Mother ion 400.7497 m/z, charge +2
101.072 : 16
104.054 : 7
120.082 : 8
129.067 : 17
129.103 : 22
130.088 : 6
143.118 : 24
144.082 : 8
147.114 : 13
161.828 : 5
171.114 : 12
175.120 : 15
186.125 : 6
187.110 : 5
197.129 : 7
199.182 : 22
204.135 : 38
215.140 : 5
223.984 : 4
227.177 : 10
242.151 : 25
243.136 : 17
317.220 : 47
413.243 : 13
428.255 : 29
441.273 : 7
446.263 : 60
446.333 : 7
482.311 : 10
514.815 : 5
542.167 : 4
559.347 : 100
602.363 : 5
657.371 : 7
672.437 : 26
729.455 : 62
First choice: AGLIELGK [high]
Modified residues: none; Chemical formula: C36H65N9O11; Matched intensity: 85%; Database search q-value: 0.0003; Order not shown by the fragments: none
Explained peaks: [(559.347, "y5"), (729.455, "y7"), (446.263, "y4"), (317.220, "y3"), (204.135, "y2"), (428.255, "y4-H2O"), (672.437, "y6"), (242.151, "b3"), (143.118, "internal GL-CO"), (199.182, "internal LI-CO"), (129.103, "y1-H2O"), (129.067, "b2"), (243.136, "internal IE"), (101.072, "a2"), (147.114, "y1"), (413.243, "internal GLIE"), (171.114, "internal GL"), (227.177, "internal LI"), (186.125, "y2-H2O"), (130.088, "y1-NH3"), (215.140, "internal IE-CO"), (187.110, "y2-NH3")]

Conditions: Sample details: material: cells; genotype: wild type; treatment: electron donor: methanol; dose: 20 mM; medium: sulfate basal medium with cobalt and vitamin B12; time: mid-exponential phase. Proteolytic enzyme: trypsin. Instrument used: Orbitrap Exploris 480. Fragmentation used: HCD.